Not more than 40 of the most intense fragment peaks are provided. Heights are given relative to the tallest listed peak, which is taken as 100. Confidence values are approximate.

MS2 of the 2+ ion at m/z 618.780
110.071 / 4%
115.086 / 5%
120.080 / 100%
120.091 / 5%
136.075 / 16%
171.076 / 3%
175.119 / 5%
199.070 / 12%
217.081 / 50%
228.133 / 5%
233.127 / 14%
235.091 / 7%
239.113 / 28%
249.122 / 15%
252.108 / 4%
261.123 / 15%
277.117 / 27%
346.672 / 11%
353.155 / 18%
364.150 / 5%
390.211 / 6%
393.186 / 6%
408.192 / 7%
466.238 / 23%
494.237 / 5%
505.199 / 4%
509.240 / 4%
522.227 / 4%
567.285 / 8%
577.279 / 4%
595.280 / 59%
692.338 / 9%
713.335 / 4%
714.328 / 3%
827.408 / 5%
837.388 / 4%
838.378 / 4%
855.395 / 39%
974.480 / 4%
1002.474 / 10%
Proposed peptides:
1) THNLEPYFES [0.99]
Modified residues: none
Elemental formula: C56H77N13O19
Calculated mass: 1235.5459 Da
Matched intensity: 84%
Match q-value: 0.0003
Protein's organism: Homo sapiens
Peak labels:
imm(F)	120.080
b5	595.280
y2-H2O	217.081
b7	855.395
b2	239.113
int(FE)	277.117
b4	466.238
b3	353.155
imm(Y)	136.075
int(PY)	261.123
int(FE-CO)	249.122
int(PY-CO)	233.127
b6++	346.672
b6	692.338
a5	567.285
y2	235.091
int(PYF)	408.192
y3-H2O	364.150
int(NL)	228.133
int(HNLE)	494.237
b7-H2O	837.388
int(HN)	252.108
imm(H)	110.071

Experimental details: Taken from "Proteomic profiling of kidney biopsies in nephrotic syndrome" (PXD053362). The sample was prepared from Homo sapiens. Sample details: material: laser-microdissected kidney biopsy tissue (FFPE); clinical group: idiopathic nephrotic syndrome. Peptides were generated by digestion with trypsin. These are HCD spectra acquired on Orbitrap Exploris 480.